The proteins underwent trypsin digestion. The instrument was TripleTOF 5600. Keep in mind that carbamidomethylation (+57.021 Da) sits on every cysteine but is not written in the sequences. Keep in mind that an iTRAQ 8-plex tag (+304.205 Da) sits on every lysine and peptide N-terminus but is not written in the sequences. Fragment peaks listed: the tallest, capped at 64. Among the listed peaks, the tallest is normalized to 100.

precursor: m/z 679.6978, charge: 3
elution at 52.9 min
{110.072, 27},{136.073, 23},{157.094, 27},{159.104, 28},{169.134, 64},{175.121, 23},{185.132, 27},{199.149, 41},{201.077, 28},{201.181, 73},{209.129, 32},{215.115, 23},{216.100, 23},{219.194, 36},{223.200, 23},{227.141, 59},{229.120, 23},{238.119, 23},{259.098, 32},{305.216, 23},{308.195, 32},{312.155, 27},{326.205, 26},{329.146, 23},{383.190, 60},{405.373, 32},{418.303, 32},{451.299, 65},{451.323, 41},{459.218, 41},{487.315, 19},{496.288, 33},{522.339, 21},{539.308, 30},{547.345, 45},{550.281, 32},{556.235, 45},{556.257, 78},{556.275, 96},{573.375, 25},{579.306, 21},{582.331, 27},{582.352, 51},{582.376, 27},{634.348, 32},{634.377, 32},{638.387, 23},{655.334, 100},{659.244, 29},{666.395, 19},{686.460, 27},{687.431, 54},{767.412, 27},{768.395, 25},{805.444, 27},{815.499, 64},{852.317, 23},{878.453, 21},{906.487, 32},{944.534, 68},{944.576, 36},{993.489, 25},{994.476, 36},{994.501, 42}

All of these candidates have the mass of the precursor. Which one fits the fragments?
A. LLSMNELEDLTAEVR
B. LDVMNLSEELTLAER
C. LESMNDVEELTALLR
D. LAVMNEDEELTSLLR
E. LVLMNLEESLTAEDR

C

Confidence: 99%
Matched peaks:
- 175.121: y(1)
- 305.216: whole tag
- 418.303: b(1)
- 547.345: b(2)
- 573.375: y(5)
- 634.377: b(3)
- 686.460: y(6)
- 815.499: y(7)
- 944.534: y(8)
- 994.476: b(6)